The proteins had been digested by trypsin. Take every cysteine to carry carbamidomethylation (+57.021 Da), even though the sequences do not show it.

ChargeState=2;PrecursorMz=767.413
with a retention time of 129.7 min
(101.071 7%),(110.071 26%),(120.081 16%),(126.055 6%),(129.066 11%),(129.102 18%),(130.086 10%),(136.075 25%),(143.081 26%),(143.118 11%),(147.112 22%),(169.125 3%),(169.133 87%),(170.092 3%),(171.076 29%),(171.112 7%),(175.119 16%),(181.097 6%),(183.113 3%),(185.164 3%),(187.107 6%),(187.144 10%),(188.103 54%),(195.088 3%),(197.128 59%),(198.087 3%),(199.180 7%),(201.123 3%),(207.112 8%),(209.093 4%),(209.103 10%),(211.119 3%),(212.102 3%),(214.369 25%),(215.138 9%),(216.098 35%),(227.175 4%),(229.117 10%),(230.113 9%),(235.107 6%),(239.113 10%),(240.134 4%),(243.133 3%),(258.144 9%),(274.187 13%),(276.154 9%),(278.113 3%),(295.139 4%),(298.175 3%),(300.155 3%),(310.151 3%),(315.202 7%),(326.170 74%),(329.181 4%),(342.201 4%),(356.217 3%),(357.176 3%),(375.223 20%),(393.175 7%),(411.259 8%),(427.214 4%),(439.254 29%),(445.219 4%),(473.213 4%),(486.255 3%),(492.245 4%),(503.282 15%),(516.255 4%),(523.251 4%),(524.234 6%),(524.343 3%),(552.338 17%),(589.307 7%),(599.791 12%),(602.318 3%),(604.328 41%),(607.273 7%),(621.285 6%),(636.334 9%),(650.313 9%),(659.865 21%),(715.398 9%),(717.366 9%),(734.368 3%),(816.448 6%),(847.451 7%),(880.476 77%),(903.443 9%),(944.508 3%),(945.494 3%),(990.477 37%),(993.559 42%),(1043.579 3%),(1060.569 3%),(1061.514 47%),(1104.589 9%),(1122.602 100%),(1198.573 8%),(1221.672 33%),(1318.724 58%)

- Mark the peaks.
  147.112 [y1 +K] | 276.154 [y2 +E] | 375.223 [y3 +V] | 503.282 [y4 +Q] | 604.328 [y5 +T] | 880.476 [y7 +LY] | 993.559 [y8 +I] | 1122.602 [y9 +E] | 1221.672 [y10 +V] | 1318.724 [y11 +P] | 659.865 [y11(2+)] | 216.098 [b2 +NT] | 129.102 [y1-H2O] | 130.086 [y1-NH3] | 258.144 [y2-H2O] | 486.255 [y4-NH3] | 1104.589 [y9-H2O] | 198.087 [b2-H2O] | 295.139 [b3-H2O] | 523.251 [b5-H2O] | 524.234 [b5-NH3] | 636.334 [b6-H2O] | 188.103 [a2] | 169.133 [internal-PV-CO] | 197.128 [internal-PV] | 199.180 [internal-IL-CO] | 201.123 [internal-VE-CO] | 212.102 [internal-TQ-H2O] | 215.138 [internal-EI-CO] | 227.175 [internal-IL] | 229.117 [internal-VE] | 230.113 [internal-TQ] | 243.133 [internal-EI] | 298.175 [internal-TPV] | 326.170 [internal-PVE] | 329.181 [internal-TQV] | 342.201 [internal-VEI] | 356.217 [internal-EIL] | 357.176 [internal-QVE] | 393.175 [internal-YTQ] | 439.254 [internal-PVEI] | 492.245 [internal-YTQV] | 552.338 [internal-PVEIL] | 715.398 [internal-PVEILY] | 101.071 [imm. Q] | 136.075 [imm. Y]

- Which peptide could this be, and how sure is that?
  * NTPVEILYTQVEK (prob. 0.99)

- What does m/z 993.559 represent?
  The m/z 993.559 peak is y8, meaning the last 8 residues (ILYTQVEK), charge 1+.

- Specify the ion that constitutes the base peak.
  The peak at m/z 1122.602 comes from y9, that is, the last 9 residues (EILYTQVEK), charge 1+.

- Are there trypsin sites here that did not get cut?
  Missed cleavages: none.